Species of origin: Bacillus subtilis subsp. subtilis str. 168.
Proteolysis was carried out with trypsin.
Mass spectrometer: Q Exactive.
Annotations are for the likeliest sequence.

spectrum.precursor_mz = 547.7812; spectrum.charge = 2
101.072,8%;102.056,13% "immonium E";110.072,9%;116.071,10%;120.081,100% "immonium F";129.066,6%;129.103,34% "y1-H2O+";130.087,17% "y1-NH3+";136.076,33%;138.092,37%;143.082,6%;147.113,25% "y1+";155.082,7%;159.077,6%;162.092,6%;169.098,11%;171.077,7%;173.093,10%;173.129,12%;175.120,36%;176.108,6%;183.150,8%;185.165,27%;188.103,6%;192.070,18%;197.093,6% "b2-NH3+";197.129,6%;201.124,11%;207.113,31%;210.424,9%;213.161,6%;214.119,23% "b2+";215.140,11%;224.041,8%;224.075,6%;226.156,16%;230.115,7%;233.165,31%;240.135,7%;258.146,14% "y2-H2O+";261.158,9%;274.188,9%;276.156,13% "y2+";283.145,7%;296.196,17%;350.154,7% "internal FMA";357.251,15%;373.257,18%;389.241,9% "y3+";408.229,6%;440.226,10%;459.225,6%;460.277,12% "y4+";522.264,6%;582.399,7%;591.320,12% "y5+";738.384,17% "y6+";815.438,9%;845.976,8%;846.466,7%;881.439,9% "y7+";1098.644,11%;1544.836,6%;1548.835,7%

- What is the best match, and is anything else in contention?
  VNE(+14.02)FMAIEK (90%)

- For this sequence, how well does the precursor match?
  m/z (calc) = 547.7812; error = +0.1 ppm.

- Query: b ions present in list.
  b2.

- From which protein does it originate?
  Aminodeoxychorismate synthase component 1 (pabB, P28820), residues 334 to 342.